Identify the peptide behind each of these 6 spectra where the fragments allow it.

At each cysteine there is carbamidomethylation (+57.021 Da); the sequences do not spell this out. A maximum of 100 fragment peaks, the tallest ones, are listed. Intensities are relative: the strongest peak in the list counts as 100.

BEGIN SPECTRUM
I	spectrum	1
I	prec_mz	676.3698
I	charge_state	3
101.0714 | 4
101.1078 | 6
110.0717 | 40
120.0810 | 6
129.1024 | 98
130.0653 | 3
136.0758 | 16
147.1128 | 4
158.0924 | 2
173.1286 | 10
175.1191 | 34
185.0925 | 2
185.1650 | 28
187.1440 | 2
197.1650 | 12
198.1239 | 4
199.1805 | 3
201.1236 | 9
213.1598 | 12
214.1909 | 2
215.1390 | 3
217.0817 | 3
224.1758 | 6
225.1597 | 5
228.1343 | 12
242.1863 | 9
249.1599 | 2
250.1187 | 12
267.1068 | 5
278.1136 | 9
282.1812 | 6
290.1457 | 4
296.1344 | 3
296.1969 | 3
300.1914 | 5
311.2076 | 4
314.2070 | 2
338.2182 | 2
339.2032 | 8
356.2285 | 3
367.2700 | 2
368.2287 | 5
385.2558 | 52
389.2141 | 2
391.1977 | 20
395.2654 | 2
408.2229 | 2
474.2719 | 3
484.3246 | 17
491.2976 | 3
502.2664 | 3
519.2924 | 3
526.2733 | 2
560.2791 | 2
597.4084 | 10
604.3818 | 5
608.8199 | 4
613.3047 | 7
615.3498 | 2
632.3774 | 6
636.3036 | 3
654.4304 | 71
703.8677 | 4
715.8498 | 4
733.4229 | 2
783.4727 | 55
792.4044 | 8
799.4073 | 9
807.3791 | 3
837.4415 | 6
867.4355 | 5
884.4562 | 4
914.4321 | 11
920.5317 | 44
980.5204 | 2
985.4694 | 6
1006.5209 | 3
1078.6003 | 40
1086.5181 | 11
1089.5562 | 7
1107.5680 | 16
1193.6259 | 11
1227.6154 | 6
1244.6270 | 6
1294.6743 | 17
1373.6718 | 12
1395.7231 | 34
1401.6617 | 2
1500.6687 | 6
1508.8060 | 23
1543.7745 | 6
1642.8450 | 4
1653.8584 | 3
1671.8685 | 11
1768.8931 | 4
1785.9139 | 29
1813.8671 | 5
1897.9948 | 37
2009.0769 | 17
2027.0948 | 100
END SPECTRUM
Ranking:
- KLNYLTTDGTHEGLVPLR	firm
Matched intensity: 71% | Order taken from the database: K1-L2, P16-L17
Assignments: {"a1": 101.1078, "Imm-H": 110.0717, "Imm-Y": 136.0758, "y1-NH3": 158.0924, "y1": 175.1191, "int. LV-CO": 185.1650, "int. LT-CO": 187.1440, "int. LV": 213.1598, "a2": 214.1909, "int. LT": 215.1390, "int. TD": 217.0817, "b2-H2O": 224.1758, "b2-NH3": 225.1597, "int. LN": 228.1343, "b2": 242.1863, "int. NY-CO": 250.1187, "int. HE": 267.1068, "int. NY": 278.1136, "int. GTH": 296.1344, "b3-H2O": 338.2182, "b3-NH3": 339.2032, "b3": 356.2285, "y3-NH3": 368.2287, "y3": 385.2558, "int. LNY": 391.1977, "y4": 484.3246, "a4": 491.2976, "b4-NH3": 502.2664, "b4": 519.2924, "y5": 597.4084, "a5": 604.3818, "b5-NH3": 615.3498, "b5": 632.3774, "y6": 654.4304, "b13++": 715.8498, "b6": 733.4229, "y7": 783.4727, "y16-H2O++": 884.4562, "y8": 920.5317, "b9": 1006.5209, "y10": 1078.6003, "b10-H2O": 1089.5562, "b10": 1107.5680, "y11": 1193.6259, "b11": 1244.6270, "y12": 1294.6743, "b12": 1373.6718, "y13": 1395.7231, "y14": 1508.8060, "b14": 1543.7745, "b15": 1642.8450, "y15-H2O": 1653.8584, "y15": 1671.8685, "y16-NH3": 1768.8931, "y16": 1785.9139, "parent": 2027.0948}

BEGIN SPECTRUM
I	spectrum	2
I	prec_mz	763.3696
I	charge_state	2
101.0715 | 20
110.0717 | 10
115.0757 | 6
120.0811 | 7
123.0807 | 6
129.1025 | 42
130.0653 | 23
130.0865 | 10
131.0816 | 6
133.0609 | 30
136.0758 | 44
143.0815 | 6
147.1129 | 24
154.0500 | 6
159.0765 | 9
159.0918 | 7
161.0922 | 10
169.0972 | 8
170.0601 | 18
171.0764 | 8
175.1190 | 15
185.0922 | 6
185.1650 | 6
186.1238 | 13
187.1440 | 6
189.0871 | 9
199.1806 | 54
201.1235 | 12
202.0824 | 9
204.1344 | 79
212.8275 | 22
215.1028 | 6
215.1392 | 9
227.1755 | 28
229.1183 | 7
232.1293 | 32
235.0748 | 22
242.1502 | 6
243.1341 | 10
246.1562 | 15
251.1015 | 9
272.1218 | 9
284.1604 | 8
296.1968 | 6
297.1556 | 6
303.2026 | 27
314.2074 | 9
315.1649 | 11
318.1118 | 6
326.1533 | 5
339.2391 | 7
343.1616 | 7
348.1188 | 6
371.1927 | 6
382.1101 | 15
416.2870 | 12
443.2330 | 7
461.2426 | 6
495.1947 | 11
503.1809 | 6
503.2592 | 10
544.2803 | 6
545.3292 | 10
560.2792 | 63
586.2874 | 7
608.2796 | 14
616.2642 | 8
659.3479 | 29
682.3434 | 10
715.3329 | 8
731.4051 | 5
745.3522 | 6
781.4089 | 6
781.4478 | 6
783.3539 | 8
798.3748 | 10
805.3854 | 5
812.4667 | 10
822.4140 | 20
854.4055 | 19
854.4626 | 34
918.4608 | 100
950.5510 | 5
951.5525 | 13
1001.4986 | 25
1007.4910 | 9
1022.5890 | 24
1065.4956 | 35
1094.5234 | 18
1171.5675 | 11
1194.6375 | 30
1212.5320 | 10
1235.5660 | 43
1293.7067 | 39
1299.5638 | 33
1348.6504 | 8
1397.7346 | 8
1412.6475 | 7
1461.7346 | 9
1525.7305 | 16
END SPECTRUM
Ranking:
- ILSMM(diox)PM(ox)EELVGK	tentative
- ILSM(diox)MPM(ox)EELVGK	speculative
Too few site-determining ions to place the modification firmly.
Assignments (best match): {"y1-H2O": 129.1025, "y1-NH3": 130.0865, "y1": 147.1129, "y2-H2O": 186.1238, "a2": 199.1806, "y2": 204.1344, "b2": 227.1755, "b3-H2O": 296.1968, "y3": 303.2026, "b3": 314.2074, "int. SMM(diox)": 382.1101, "y4": 416.2870, "int. LSMM(diox)": 495.1947, "int. PM(ox)EE": 503.1809, "y5": 545.3292, "b5": 608.2796, "int. PM(ox)EEL": 616.2642, "int. PM(ox)EELV": 715.3329, "y8-CH4SO": 854.4626, "y8": 918.4608, "y10": 1212.5320, "y11-CH4SO": 1235.5660, "y11": 1299.5638, "y12-CH4SO": 1348.6504, "y12": 1412.6475, "parent": 1525.7305}

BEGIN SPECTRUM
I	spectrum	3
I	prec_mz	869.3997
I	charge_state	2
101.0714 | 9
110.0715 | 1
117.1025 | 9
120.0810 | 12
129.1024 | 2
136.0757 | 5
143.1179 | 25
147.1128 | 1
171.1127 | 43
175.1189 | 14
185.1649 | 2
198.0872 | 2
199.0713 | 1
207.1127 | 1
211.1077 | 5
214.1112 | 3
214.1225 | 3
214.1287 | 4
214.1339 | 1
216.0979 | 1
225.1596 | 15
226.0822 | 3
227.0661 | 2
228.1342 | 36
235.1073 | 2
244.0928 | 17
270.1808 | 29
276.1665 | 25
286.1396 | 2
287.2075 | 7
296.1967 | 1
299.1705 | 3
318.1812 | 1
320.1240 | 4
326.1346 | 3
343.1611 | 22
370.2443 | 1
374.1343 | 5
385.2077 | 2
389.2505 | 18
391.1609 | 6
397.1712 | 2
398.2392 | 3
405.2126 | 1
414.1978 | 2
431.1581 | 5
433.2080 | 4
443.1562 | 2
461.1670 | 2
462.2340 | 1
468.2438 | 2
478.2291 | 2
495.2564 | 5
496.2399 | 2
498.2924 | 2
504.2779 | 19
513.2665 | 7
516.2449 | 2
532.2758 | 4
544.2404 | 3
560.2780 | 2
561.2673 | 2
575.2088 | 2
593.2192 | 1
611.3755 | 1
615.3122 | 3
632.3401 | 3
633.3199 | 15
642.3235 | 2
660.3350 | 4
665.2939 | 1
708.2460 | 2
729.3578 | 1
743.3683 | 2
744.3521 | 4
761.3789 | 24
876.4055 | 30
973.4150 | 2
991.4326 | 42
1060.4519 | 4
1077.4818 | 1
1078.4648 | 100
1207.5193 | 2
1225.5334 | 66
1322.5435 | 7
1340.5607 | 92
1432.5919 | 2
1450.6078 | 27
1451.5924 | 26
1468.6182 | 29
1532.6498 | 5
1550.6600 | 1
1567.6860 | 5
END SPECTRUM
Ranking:
- GLVQDFSDDQQ(deam)DITR	good
- GLVQDFSDDQ(deam)QDITR	speculative
Too few site-determining ions to place the modification firmly.
Matched intensity: 85% | Order taken from the database: G1-L2
Assignments (best match): {"Imm-Q": 101.0714, "Imm-F": 120.0810, "a2": 143.1179, "b2": 171.1127, "y1": 175.1189, "int. FS-CO": 207.1127, "int. QD-CO": 216.0979, "int. VQ": 228.1342, "int. FS": 235.1073, "int. QD": 244.0928, "b3": 270.1808, "y2": 276.1665, "int. VQD": 343.1611, "a4": 370.2443, "y3": 389.2505, "int. QDF": 391.1609, "b4": 398.2392, "b5-H2O": 495.2564, "b5-NH3": 496.2399, "y4": 504.2779, "b5": 513.2665, "y5-H2O": 615.3122, "a6": 632.3401, "y5": 633.3199, "b6-H2O": 642.3235, "b6": 660.3350, "b7-H2O": 729.3578, "y6-H2O": 743.3683, "y6-NH3": 744.3521, "y6": 761.3789, "y7": 876.4055, "y8-H2O": 973.4150, "y8": 991.4326, "y9-H2O": 1060.4519, "y9": 1078.4648, "y10-H2O": 1207.5193, "y10": 1225.5334, "y11-H2O": 1322.5435, "y11": 1340.5607, "y12-H2O": 1450.6078, "y12-NH3": 1451.5924, "y12": 1468.6182, "y13-NH3": 1550.6600, "y13": 1567.6860}

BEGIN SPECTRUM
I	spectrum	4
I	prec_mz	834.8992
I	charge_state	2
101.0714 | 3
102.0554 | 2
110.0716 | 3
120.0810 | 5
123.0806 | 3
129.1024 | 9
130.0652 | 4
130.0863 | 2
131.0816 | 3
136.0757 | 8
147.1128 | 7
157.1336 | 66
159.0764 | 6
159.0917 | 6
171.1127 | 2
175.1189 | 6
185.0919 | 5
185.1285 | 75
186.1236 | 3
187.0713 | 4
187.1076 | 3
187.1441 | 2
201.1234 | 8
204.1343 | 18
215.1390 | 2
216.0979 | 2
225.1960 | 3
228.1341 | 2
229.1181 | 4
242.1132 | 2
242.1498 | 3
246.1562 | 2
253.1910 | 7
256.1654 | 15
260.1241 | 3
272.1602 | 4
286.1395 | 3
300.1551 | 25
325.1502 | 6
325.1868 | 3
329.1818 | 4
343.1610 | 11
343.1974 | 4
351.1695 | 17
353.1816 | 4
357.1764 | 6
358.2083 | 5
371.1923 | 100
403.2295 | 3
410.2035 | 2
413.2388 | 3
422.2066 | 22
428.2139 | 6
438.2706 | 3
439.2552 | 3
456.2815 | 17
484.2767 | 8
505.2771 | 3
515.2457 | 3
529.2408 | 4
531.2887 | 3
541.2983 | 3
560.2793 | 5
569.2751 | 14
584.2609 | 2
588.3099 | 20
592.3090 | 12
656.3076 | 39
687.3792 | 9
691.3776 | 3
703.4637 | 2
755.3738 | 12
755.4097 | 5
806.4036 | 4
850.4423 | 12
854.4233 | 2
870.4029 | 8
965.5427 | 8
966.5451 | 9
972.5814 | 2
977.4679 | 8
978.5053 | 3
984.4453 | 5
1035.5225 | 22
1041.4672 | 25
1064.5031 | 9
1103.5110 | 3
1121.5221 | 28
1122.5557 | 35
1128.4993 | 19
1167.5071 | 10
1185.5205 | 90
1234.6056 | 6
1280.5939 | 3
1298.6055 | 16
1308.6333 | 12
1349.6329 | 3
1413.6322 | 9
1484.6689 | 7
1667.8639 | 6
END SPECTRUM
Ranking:
- AIADIGSGNDVSFAM(ox)GK	fair
Assignments: {"Imm-F": 120.0810, "y1-H2O": 129.1024, "y1-NH3": 130.0863, "y1": 147.1128, "a2": 157.1336, "int. AD-CO": 159.0764, "int. IG": 171.1127, "b2": 185.1285, "y2-H2O": 186.1236, "int. AD": 187.0713, "y2-NH3": 187.1076, "int. DI-CO": 201.1234, "y2": 204.1343, "int. DI": 229.1181, "b3": 256.1654, "int. DIG": 286.1395, "int. IAD": 300.1551, "a4": 343.1974, "y3": 351.1695, "b4-H2O": 353.1816, "int. ADIG": 357.1764, "y4-CH4SO": 358.2083, "b4": 371.1923, "int. IADI": 413.2388, "y4": 422.2066, "a5": 456.2815, "b5": 484.2767, "y5-CH4SO": 505.2771, "b6": 541.2983, "y5": 569.2751, "y12-H2O++": 584.2609, "y6-CH4SO": 592.3090, "y6": 656.3076, "y7-CH4SO": 691.3776, "y7": 755.3738, "y8-CH4SO": 806.4036, "y8": 870.4029, "y10-CH4SO": 977.4679, "y9": 984.4453, "y10": 1041.4672, "y11-CH4SO": 1064.5031, "y12-CH4SO": 1121.5221, "y11": 1128.4993, "y12-H2O": 1167.5071, "y12": 1185.5205, "y13-CH4SO": 1234.6056, "y13-H2O": 1280.5939, "y13": 1298.6055, "y14-CH4SO": 1349.6329, "y14": 1413.6322, "y15": 1484.6689}

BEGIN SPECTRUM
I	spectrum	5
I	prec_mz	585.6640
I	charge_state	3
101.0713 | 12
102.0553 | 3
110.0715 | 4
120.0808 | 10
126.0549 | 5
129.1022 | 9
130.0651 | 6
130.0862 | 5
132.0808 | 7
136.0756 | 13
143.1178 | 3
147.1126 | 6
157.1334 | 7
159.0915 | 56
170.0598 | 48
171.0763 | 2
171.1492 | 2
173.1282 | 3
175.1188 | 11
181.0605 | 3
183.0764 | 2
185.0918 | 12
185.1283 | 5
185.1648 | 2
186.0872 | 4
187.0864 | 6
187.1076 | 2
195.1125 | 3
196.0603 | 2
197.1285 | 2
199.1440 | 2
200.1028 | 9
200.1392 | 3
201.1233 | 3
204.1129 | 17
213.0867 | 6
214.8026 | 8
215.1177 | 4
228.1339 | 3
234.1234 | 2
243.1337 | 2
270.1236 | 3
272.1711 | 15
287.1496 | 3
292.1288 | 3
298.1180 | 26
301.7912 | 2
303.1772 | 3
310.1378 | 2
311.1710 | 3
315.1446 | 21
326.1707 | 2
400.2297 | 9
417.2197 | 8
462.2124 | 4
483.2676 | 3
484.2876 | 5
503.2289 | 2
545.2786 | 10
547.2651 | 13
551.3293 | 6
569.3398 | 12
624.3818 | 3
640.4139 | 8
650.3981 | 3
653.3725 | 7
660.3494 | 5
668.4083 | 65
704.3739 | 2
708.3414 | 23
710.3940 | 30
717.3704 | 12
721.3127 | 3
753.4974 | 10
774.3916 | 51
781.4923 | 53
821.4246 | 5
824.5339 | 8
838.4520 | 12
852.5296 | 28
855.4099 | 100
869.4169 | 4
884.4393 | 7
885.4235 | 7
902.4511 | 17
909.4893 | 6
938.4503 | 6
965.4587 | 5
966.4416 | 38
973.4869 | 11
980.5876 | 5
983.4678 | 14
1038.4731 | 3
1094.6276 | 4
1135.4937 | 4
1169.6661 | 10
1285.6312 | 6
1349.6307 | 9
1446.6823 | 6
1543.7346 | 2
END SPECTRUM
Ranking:
- RPITTVLAQGGLM(ox)QPR via the M+1 peak	firm
Matched intensity: 40% | Order taken from the database: R1-T5
Assignments: {"Imm-Q": 101.0713, "y1": 175.1188, "int. GGL": 228.1339, "y2": 272.1711, "y3": 400.2297, "y4-CH4SO": 483.2676, "y4": 547.2651, "b5-H2O": 551.3293, "b5": 569.3398, "a6": 640.4139, "b6-H2O": 650.3981, "y6-CH4SO": 653.3725, "y5": 660.3494, "b6": 668.4083, "y7-CH4SO": 710.3940, "y6": 717.3704, "a7": 753.4974, "y7": 774.3916, "b7": 781.4923, "a8": 824.5339, "y8-CH4SO": 838.4520, "b8": 852.5296, "y8-NH3": 885.4235, "y8": 902.4511, "y9-CH4SO": 909.4893, "y9": 973.4869, "b9": 980.5876, "b11": 1094.6276}

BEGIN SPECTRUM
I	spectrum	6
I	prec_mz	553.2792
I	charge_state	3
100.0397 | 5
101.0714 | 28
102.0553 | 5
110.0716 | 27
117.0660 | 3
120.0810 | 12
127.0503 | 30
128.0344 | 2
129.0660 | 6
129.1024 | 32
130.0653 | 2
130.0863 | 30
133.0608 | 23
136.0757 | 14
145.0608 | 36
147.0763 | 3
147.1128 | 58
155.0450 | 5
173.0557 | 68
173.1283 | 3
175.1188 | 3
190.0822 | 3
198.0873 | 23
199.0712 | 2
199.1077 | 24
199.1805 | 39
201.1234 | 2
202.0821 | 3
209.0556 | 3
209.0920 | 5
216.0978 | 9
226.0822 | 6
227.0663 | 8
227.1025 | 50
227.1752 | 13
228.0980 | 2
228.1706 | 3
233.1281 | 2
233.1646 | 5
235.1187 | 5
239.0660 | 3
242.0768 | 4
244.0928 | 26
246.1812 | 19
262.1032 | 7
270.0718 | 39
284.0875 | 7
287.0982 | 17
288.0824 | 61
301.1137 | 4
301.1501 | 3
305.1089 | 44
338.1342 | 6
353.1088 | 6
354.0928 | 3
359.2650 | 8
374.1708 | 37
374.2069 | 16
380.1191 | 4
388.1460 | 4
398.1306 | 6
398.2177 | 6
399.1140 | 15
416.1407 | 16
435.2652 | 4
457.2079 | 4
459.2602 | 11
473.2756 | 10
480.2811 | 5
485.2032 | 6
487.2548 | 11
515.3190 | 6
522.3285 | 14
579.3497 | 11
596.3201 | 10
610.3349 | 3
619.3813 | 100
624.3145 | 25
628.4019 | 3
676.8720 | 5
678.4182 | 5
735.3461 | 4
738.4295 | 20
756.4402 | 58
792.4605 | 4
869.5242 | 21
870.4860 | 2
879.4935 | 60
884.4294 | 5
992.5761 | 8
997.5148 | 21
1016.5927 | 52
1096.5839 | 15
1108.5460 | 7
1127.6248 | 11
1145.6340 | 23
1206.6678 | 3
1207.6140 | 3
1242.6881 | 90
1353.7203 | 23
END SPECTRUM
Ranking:
- N(deam)GDQPEFIHPYIVK	good
Matched intensity: 69% | Order taken from the database: N1-G2
Assignments: {"Imm-Q": 101.0714, "Imm-E": 102.0553, "Imm-H": 110.0716, "Imm-F": 120.0810, "y1-H2O": 129.1024, "y1-NH3": 130.0863, "Imm-Y": 136.0757, "a2": 145.0608, "y1": 147.1128, "b2-H2O": 155.0450, "b2": 173.0557, "int. PE-CO": 199.1077, "int. PE-H2O": 209.0920, "int. DQ-CO": 216.0978, "int. PE": 227.1025, "y2-H2O": 228.1706, "int. HP": 235.1187, "int. DQ": 244.0928, "y2": 246.1812, "b3-H2O": 270.0718, "b3": 288.0824, "int. GDQ": 301.1137, "y3": 359.2650, "int. PEF": 374.1708, "int. PYI": 374.2069, "a4": 388.1460, "b4-H2O": 398.1306, "int. FIH": 398.2177, "b4-NH3": 399.1140, "b4": 416.1407, "y7++": 435.2652, "int. PYIV": 473.2756, "int. PEFI": 487.2548, "y4": 522.3285, "y5": 619.3813, "int. PEFIH": 624.3145, "y11-H2O++": 676.8720, "y6": 756.4402, "y7": 869.5242, "y8": 1016.5927, "y9-H2O": 1127.6248, "y9": 1145.6340, "y10": 1242.6881, "y11-NH3": 1353.7203}

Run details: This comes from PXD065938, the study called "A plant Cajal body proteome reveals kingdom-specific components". In terms of species, the sample is from Nicotiana benthamiana. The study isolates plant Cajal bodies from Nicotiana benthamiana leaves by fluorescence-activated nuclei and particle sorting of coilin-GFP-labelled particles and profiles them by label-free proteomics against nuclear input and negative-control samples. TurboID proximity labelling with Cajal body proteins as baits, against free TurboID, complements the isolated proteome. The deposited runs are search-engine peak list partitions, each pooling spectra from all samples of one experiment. Formaldehyde-fixed leaves; FANS then FAPS of CoilinA-GFP particles, ultracentrifugation; or TurboID biotin labelling with streptavidin enrichment. SDS-PAGE in-gel digestion, C18 StageTips; nanoLC-MS/MS on Exploris 480 (top20 HCD) or Q Exactive HF (top7). Proteins were proteolysed with trypsin. Peaks come from MaxQuant's processed lists, in which most multiply charged fragments are given as 1+.